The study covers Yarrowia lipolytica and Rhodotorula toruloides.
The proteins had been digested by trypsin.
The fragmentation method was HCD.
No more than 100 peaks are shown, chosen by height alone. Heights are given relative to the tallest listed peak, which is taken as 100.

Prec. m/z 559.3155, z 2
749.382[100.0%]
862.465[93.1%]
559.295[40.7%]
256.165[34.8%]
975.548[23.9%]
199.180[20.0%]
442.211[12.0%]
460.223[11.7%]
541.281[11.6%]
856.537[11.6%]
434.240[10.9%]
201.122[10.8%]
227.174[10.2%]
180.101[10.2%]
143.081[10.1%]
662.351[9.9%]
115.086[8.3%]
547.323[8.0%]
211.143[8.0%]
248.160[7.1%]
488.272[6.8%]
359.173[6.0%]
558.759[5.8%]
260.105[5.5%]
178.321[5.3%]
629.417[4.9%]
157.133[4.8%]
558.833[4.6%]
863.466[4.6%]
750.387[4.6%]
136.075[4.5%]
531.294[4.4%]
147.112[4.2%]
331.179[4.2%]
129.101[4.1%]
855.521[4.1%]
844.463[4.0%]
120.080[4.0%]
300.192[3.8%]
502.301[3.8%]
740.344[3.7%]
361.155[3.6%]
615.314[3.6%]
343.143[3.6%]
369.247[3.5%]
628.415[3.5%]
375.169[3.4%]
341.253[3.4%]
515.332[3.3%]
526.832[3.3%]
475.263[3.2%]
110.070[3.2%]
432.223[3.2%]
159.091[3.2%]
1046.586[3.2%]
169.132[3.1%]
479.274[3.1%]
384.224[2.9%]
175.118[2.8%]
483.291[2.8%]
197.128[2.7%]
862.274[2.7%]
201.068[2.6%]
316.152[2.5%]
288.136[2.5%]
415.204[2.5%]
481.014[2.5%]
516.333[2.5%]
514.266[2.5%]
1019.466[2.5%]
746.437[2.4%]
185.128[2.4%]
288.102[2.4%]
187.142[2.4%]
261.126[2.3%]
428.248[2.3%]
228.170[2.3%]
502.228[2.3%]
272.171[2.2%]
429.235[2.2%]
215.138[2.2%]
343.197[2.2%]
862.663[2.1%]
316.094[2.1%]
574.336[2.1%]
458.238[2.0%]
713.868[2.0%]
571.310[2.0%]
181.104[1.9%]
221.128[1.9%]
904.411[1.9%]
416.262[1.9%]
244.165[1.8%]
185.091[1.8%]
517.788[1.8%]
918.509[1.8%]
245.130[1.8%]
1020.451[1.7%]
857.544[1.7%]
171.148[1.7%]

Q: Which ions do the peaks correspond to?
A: a2 = 115.086, y1-H2O = 129.101, b2 = 143.081, y1 = 147.112, int. AI-CO = 157.133, imm W = 159.091, int. AI = 185.128, int. II-CO = 199.180, int. IS = 201.122, int. II = 227.174, a3 = 228.170, y2 = 248.160, b3 = 256.165, int. WT = 288.136, int. ISD = 316.152, a4 = 341.253, b4 = 369.247, int. IISD = 429.235, y3 = 434.240, y8-H2O++ = 479.274, y8++ = 488.272, int. SDIW = 502.228, y4 = 547.323, b6 = 571.310, y5 = 662.351, y6 = 749.382, y6 13C = 750.387, y7-H2O = 844.463, y7 = 862.465, y7 13C = 863.466, y8 = 975.548, y9 = 1046.586

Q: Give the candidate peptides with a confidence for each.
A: AAIISDIWTK (high)

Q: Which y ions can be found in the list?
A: y1, y2, y3, y4, y5, y6, y7, y8 and y9.

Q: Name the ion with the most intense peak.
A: The signal at m/z 749.382 is annotated y6: the last 6 residues (SDIWTK), charge 1+.